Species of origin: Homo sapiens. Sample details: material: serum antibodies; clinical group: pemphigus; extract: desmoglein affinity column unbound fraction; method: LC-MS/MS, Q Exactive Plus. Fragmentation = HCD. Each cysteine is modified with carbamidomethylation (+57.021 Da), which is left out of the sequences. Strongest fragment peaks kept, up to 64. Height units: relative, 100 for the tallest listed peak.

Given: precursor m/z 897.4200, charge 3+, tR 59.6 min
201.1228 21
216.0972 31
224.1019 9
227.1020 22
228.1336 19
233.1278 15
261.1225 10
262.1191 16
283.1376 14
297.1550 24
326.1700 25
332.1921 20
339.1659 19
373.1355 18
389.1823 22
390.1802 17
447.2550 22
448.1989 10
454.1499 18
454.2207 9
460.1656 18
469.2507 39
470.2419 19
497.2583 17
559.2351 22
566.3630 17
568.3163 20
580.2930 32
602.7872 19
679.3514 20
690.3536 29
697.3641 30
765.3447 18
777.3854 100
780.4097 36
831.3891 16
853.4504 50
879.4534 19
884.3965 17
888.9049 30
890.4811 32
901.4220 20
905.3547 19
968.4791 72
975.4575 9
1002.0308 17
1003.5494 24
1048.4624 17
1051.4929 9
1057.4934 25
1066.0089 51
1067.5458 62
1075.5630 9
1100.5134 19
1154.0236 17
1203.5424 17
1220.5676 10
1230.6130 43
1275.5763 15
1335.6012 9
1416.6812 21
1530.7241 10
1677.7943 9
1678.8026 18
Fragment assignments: y3 +NAK at 332.1921, y4 +H at 469.2507, y5 +V at 568.3163, y6 +E at 697.3641, y8 +GV at 853.4504, y9 +D at 968.4791, y10 +V at 1067.5458, y11 +Y at 1230.6130, y12 +W at 1416.6812, y13 +N at 1530.7241, y14 +F at 1677.7943, y18^2 at 1066.0089, b5 at 559.2351, b8 +PEV at 884.3965, y2-NH3 at 201.1228, y6-H2O at 679.3514, y18-NH3^2 at 1057.4934, b3-H2O at 297.1550, int. PEV at 326.1700, int. QED at 373.1355, int. FNW at 448.1989, int. SQED at 460.1656, y14 M+1 at 1678.8026
Possible identities: {"VSQEDPEVQFNWYVDGVEVHNAK via the M+1 peak": "90%"}
Modified residues: none | Molecular formula: C120H173N31O40 | Explained intensity: 44% | Source protein: Immunoglobulin heavy constant gamma 4 (IGHG4, P01861) | Organism: Homo sapiens